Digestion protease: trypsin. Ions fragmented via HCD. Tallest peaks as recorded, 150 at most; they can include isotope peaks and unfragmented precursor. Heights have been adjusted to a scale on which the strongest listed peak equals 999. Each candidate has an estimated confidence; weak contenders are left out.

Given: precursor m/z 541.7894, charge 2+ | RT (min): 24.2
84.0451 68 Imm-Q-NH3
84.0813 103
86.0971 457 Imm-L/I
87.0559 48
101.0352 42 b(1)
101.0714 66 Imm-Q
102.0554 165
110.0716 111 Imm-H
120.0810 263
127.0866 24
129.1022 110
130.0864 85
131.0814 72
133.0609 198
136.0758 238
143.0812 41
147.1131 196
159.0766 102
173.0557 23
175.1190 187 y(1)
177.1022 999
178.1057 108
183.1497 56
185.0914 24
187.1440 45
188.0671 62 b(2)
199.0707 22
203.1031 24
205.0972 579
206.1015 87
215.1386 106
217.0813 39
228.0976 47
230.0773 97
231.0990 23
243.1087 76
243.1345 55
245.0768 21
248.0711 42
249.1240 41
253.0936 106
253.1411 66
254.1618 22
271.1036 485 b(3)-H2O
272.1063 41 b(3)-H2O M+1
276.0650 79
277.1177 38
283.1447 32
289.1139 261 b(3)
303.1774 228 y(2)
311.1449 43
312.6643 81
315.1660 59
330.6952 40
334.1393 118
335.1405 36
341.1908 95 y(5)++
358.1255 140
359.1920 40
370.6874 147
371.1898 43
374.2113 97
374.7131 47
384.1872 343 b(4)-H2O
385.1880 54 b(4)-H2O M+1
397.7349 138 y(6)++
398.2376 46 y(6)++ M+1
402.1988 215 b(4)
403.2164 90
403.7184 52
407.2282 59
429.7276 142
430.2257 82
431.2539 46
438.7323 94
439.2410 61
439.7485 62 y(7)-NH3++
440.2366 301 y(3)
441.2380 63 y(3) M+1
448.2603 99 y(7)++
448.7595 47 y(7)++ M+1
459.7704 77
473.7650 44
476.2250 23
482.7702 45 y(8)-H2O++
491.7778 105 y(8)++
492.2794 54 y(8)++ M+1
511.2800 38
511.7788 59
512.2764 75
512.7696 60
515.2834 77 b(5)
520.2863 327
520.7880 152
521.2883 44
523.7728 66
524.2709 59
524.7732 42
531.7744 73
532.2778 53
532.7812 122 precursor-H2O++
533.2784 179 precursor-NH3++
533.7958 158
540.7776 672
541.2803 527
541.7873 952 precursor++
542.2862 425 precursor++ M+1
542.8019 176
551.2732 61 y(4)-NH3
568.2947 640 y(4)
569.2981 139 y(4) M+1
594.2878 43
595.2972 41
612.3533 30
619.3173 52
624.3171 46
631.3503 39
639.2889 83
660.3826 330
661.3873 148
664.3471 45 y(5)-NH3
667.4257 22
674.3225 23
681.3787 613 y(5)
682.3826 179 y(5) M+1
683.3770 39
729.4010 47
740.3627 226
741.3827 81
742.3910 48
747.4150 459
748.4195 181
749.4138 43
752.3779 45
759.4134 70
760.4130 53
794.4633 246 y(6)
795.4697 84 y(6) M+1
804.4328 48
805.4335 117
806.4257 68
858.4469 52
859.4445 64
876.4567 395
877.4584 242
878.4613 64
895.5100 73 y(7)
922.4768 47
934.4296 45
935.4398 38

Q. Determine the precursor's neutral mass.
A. The value is 1081.564 Da, the product of (m/z − 1.00728) and 2.

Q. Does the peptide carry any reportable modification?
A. Yes, the following: carbamylation on the N-terminus.

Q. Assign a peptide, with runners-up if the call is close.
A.
* [+43.0058]-GSTLIQHQR | 99%

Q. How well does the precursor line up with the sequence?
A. Against the calculated m/z of 541.7887, the error is +1.3 ppm.

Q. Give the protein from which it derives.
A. Zinc finger protein 768 (ZNF768, Q9H5H4), residues 273 to 281; the same sequence is also encoded elsewhere (other genes: 1).

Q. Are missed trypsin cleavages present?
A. Missed cleavages: none.